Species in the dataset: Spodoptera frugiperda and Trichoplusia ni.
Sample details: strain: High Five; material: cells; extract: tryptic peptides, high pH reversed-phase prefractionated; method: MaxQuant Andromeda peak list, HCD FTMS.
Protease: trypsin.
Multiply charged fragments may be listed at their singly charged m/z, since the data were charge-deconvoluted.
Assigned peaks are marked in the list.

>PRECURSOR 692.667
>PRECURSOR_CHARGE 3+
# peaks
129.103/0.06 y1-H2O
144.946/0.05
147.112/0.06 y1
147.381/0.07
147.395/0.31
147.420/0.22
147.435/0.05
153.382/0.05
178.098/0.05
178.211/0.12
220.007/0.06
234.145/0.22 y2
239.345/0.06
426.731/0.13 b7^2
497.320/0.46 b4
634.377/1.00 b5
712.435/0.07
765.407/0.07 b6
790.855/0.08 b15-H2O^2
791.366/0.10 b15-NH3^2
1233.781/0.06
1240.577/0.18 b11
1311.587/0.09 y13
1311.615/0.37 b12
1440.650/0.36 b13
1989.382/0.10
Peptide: RLVQHMSASDDAEASMISK - 99%
Mods: none; Theoretical neutral mass: 2074.9776 Da; Share of listed intensity explained: 71%; Bonds covered: 9 of 18